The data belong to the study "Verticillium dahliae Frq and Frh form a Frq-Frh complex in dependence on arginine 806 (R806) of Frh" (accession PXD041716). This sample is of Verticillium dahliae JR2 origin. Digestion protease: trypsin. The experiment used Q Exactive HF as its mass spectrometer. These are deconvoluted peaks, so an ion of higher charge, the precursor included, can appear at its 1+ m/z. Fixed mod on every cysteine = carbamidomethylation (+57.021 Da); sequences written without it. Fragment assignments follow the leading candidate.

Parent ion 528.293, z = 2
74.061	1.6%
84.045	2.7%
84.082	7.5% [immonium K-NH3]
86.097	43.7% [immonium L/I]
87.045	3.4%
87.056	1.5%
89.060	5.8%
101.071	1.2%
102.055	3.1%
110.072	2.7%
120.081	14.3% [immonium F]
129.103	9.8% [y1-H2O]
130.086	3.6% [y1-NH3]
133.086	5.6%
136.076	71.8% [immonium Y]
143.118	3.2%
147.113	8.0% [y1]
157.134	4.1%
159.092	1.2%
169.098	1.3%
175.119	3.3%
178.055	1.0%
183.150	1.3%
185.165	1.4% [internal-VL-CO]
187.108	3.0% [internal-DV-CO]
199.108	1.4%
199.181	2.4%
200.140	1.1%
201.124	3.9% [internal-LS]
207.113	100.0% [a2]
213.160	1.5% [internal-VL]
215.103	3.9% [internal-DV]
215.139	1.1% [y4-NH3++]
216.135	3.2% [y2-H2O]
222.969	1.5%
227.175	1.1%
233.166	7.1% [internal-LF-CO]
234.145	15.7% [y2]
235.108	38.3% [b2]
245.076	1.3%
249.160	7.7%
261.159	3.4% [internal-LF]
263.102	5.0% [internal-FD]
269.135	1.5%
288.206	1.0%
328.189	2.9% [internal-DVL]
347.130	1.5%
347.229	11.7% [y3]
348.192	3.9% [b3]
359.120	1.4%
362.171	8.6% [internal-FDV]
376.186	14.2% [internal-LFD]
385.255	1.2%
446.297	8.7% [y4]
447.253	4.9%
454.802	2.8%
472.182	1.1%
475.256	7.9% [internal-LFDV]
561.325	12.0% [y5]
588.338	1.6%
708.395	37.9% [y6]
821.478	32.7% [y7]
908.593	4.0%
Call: AYLFDVLSK
Match confidence: 0.99
PTMs: none | Molecular formula: C51H78N10O14 | Monoisotopic mass: 1054.5699 Da | Observed mass: 1054.571 Da | Order not fixed by the main ion series: A1-Y2